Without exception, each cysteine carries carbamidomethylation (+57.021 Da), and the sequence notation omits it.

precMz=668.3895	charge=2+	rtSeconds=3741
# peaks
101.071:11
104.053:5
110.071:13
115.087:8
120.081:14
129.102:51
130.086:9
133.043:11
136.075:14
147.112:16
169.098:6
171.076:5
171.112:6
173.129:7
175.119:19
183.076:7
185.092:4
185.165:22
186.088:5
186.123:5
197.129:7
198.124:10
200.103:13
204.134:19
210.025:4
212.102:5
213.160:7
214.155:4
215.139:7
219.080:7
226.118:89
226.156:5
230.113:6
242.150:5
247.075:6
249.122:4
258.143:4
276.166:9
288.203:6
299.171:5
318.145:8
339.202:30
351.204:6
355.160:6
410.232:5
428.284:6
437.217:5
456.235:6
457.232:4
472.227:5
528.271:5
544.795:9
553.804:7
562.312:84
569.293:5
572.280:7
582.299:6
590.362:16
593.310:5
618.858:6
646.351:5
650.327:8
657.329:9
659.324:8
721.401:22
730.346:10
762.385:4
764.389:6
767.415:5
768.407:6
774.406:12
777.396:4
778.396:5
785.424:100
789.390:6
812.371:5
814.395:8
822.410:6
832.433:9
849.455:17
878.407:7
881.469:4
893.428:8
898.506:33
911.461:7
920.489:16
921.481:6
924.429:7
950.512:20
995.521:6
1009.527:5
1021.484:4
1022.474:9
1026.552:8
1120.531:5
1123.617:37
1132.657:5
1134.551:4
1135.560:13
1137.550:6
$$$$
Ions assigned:
101.071 imm. Q
129.102 y1-H2O
130.086 y1-NH3
147.112 y1
185.165 a2
186.123 y2-H2O
204.134 y2
213.160 b2
339.202 internal-LPQ
553.804 y10-NH3++
562.312 y10++
572.280 y5-NH3
582.299 internal-PVRND
618.858 y11++
767.415 y7-H2O
768.407 y7-NH3
785.424 y7
898.506 y8
1009.527 y9-NH3
1123.617 y10
1132.657 b10
Suggested sequence: VLPQIPVRNDGK (prob. 99%)
Modifications: none; Calculated mass: 1334.7670 Da; Mass error: -1.9 ppm; From protein: Vesicle-associated membrane protein 7 (DPMN_024745, A0A9D4RB70); Protein positions: 34-45; Neutral mass: 1334.764 Da; Order not fixed by the main ion series: P3-Q4, P6-D10

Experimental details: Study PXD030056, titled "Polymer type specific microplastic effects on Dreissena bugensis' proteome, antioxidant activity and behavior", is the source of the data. Derived from Dreissena rostriformis bugensis. Experimental condition: material: digestive gland. Proteolytic enzyme: trypsin. Measured on Q Exactive HF-X.